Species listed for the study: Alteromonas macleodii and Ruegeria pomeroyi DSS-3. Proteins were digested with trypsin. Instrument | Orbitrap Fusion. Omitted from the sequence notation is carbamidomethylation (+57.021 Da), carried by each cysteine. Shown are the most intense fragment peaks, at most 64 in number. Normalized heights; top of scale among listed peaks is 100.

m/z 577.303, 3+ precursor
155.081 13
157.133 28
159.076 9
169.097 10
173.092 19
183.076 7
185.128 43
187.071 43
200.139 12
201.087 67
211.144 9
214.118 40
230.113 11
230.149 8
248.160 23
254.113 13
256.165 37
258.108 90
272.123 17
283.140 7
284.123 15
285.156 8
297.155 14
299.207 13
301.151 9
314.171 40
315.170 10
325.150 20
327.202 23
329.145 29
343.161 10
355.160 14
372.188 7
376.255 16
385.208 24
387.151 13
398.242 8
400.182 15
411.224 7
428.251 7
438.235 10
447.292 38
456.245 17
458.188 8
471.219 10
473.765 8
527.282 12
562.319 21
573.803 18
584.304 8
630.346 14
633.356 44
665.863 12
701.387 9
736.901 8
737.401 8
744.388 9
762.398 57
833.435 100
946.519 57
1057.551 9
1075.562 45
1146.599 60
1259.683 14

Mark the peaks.
248.160: y2 +TK
376.255: y3 +K
447.292: y4 +A
562.319: y5 +D
633.356: y6 +A
762.398: y7 +E
833.435: y8 +A
946.519: y9 +L
473.765: y9^2+
1075.562: y10 +E
1146.599: y11 +A
573.803: y11^2+
1259.683: y12 +L
630.346: y12^2+
665.863: y13^2+ +A
701.387: y14^2+ +A
736.901: y15^2+ +A
258.108: b3 +AGE
329.145: b4 +A
400.182: b5 +A
471.219: b6 +A
584.304: b7 +L
230.149: y2-H2O
744.388: y7-H2O
1057.551: y10-H2O
230.113: a3
301.151: a4
372.188: a5
157.133: internal AL-CO
159.076: internal GE-CO
173.092: internal EA-CO
183.076: internal EA-H2O
185.128: internal AL
187.071: internal GE
200.139: internal AK
201.087: internal EA
214.118: internal AAA
254.113: internal EAA-H2O
256.165: internal AAL
272.123: internal EAA
314.171: internal LAE
327.202: internal AAAL
343.161: internal EAAA
385.208: internal ALAE
387.151: internal AEAD
737.401: y15^2+ iso1

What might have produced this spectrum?
AGEAAALAELAEADAKTK
Reliability: 0.99

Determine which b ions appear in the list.
b3, b4, b5, b6 and b7.

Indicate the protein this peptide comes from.
Helix-hairpin-helix DNA-binding motif class 1 domain-containing protein (SPO2326, Q5LR06, Ruegeria pomeroyi), residues 136 to 153.